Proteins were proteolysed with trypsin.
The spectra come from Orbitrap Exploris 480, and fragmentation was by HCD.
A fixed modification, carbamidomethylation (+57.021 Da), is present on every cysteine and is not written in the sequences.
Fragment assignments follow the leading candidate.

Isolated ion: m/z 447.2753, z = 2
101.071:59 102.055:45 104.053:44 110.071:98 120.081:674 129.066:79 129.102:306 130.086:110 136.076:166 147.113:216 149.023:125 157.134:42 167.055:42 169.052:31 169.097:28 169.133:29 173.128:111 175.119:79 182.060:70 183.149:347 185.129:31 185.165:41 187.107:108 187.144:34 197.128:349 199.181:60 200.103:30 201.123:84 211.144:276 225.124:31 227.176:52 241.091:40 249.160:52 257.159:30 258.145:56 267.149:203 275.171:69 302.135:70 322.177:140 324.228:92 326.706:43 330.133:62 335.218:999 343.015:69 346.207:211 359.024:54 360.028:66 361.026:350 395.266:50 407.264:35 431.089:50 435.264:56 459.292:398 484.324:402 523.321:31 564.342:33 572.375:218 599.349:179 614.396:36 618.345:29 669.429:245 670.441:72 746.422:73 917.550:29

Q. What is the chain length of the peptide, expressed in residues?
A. 8 amino acid residues.

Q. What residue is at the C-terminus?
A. Lysine (K)

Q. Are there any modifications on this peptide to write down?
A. Yes. Present: cyclisation to pyroglutamate on the N-terminus.

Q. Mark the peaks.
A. y1+ (147.113), y2+ (275.171), y3+ (346.207), y4+ (459.292), y5+ (572.375), y6+ (669.429), y6++ (335.218), b2+ (225.124), b3+ (322.177), b4+ (435.264), y1-H2O+ (129.102), y1-NH3+ (130.086), y2-H2O+ (257.159), y2-NH3+ (258.145), y6-NH3++ (326.706), a2+ (197.128), a4+ (407.264), int. IPL (324.228), int. PLLA (395.266), int. PLLAQ (523.321), immonium Q (101.071)

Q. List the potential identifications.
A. (-17.03)-QIPLLAQK, firm

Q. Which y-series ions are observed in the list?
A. y1, y2, y3, y4, y5 and y6.

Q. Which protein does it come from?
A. YbbR-like protein (BILFYP9_04675, A0A6N2XG70, Bacteroides intestinalis), residues 216 to 223 (not unique: other genes encoding it, 3).

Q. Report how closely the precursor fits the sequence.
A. -2.4 ppm, based on a calculated m/z of 447.2764.